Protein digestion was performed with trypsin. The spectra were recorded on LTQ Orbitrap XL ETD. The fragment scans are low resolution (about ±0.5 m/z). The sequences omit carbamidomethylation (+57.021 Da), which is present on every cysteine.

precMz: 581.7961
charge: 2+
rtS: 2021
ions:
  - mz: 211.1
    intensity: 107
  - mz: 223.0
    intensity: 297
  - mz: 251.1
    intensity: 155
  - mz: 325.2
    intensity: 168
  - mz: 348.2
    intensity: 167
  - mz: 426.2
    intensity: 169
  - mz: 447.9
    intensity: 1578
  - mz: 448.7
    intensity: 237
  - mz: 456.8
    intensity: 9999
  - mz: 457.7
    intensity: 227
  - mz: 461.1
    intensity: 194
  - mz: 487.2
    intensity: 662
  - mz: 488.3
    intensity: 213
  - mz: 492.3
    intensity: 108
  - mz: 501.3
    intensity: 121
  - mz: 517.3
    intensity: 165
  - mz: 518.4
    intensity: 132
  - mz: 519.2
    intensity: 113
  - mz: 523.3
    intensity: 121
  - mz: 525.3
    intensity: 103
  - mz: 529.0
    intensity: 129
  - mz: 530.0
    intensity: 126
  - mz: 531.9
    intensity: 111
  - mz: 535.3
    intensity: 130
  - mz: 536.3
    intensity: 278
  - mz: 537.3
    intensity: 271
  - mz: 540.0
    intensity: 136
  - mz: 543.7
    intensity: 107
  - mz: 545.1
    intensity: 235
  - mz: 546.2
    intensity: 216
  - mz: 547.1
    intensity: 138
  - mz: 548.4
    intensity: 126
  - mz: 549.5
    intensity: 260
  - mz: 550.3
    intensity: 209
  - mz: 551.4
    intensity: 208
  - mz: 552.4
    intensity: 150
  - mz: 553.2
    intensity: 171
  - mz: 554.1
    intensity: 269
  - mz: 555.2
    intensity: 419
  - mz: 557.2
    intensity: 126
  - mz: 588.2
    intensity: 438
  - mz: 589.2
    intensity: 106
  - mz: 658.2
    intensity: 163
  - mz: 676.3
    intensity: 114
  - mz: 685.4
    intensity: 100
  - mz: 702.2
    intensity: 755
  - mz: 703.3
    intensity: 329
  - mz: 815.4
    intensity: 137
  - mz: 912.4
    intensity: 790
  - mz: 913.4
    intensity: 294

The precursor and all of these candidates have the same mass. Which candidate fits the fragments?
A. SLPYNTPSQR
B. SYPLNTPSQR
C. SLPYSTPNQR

The answer is B.

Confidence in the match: very high, 99%
Peak assignments: a2 (223.0) | y8-H2O^2+ (447.9) | y8^2+ (456.8) | y4 (487.2) | y4 M+1 (488.3) | y5 (588.2) | y5 M+1 (589.2) | y6 (702.2) | y6 M+1 (703.3) | y8 (912.4) | y8 M+1 (913.4)